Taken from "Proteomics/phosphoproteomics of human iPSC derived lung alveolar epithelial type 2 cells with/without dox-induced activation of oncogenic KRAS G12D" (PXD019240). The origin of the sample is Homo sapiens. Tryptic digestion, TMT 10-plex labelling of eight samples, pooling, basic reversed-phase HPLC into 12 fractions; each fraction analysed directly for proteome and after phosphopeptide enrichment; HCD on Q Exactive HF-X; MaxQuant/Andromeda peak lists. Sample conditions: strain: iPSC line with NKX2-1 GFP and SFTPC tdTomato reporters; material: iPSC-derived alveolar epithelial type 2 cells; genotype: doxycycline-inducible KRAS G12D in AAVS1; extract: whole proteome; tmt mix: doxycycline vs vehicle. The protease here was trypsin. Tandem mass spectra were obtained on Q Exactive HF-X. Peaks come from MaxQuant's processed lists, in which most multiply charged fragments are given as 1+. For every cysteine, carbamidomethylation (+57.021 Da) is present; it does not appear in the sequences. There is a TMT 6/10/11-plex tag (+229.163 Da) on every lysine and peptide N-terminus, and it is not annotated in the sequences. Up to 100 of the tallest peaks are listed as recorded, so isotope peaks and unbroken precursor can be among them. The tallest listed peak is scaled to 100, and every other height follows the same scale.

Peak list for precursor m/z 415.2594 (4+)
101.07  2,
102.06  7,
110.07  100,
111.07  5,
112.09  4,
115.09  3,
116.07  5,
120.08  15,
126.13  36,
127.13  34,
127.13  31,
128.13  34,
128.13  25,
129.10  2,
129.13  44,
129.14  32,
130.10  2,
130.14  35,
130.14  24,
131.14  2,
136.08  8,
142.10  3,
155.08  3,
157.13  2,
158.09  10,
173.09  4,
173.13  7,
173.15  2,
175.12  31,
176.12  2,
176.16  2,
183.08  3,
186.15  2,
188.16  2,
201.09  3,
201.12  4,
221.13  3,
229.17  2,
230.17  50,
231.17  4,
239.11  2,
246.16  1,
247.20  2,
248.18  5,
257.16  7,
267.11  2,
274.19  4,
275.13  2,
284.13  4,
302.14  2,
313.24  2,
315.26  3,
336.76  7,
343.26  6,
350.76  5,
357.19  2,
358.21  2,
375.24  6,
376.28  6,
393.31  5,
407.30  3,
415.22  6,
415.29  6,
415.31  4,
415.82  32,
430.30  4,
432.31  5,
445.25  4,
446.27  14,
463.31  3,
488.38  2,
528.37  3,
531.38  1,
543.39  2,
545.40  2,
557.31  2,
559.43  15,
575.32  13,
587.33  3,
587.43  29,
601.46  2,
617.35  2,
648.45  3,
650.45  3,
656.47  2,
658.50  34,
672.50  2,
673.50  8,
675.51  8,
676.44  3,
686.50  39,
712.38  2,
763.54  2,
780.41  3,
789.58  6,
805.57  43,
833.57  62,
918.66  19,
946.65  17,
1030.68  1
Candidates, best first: {"KVFLHEATVR": 0.99}
Elemental formula: C71[13C]8H130N18[15N]2O18 | Precursor error: +0.2 ppm | Explained intensity: 80% | Protein: Sterol regulatory element-binding protein 2 (SREBF2, Q12772) | Position in protein: 1031-1040 | Neutral mass: 1657.008 Da | Order not shown by the fragments: none
Fragment ions: 175.12: y1, 274.19: y2, 375.24: y3, 446.27: y4, 575.32: y5, 712.38: y6, 587.43: b1, 686.50: b2, 833.57: b3, 946.65: b4, 158.09: y1-NH3, 257.16: y2-NH3, 358.21: y3-NH3, 557.31: y5-H2O, 559.43: a1, 658.50: a2, 805.57: a3, 918.66: a4, 155.08: int(AT-H2O), 173.09: int(AT), 173.13: int(TV-CO), 183.08: int(EA-H2O), 201.09: int(EA), 201.12: int(TV), 239.11: int(HE-CO), 267.11: int(HE), 284.13: int(EAT-H2O), 302.14: int(EAT), 102.06: immonium E, 110.07: immonium H, 112.09: immonium R-NH3, 120.08: immonium F, 230.17: cleaved tag, 126.13: reporter ion, 127.13: reporter ion, 127.13: reporter ion, 128.13: reporter ion, 128.13: reporter ion, 129.13: reporter ion, 129.14: reporter ion, 130.14: reporter ion, 130.14: reporter ion, 131.14: reporter ion, 111.07: immonium H isotope, 176.12: y1 isotope, 231.17: cleaved tag isotope